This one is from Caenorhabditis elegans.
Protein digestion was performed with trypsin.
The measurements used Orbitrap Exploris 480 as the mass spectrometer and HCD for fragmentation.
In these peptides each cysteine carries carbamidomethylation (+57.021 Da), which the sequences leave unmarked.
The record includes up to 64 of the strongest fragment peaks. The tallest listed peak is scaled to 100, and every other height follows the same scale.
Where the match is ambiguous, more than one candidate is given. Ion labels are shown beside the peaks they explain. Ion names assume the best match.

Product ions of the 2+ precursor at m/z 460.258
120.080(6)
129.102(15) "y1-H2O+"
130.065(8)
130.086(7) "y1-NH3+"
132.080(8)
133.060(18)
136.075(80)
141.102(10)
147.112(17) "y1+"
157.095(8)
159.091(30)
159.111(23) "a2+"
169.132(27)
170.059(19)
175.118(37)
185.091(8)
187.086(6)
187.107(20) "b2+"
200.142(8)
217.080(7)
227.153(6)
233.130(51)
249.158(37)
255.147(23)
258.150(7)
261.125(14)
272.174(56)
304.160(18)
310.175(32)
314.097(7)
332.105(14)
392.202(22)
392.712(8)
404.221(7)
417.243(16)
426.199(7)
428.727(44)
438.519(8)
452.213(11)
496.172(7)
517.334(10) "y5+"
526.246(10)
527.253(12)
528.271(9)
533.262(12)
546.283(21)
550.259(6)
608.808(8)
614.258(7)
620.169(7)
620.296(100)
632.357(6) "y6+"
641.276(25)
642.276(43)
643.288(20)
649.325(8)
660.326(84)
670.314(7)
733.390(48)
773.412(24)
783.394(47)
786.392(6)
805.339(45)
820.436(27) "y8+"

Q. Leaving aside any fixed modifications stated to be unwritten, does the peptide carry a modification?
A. No modifications to list.

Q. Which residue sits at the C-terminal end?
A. Lysine, symbol K.

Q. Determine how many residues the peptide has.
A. The peptide is 9 residues long.

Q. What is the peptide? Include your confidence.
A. VSTDGTVLK (0.98)

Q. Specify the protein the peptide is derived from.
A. Protein mel-28 (mel-28, Q18508), residues 420 to 428.